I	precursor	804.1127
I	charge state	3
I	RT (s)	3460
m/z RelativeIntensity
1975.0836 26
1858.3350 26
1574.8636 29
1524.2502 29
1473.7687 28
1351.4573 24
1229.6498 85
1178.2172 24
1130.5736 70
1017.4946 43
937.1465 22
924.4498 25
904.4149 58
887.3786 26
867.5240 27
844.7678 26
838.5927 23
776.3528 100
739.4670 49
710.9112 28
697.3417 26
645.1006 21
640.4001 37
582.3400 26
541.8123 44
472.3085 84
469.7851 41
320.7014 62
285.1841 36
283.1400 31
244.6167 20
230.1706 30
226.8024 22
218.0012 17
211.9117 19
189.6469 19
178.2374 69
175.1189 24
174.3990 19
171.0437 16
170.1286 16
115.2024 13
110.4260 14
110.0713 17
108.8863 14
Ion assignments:
y1 +R 175.1189
y7 776.3528
y8 +Q 904.4149
y9 +L 1017.4946
y10 +L 1130.5736
y11 +V 1229.6498
b2 +K[TMT6plex]N 472.3085
b3²⁺ +P 285.1841
b4 +A 640.4001
b4²⁺ 320.7014
b5 +V 739.4670
b6 +Q 867.5240
b7²⁺ +A 469.7851
b9²⁺ +GS 541.8123
y8-NH3 887.3786
b10-H2O²⁺ 582.3400
int(NPA) 283.1400
cleaved tag 230.1706
Leading candidate: K[TMT6plex]NPAVQAGSVVLLQGGEETQR [70%] or [TMT6plex]-KNPAVQAGSVVLLQGGEETQR [25%]
The peaks do not settle the modification site.
Organism: Felis catus

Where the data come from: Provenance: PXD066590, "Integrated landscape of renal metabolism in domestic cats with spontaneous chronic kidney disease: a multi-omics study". The biological source of the sample is Felis catus. Cleavage enzyme: trypsin. Measurements were performed with Orbitrap Fusion Lumos as the instrument.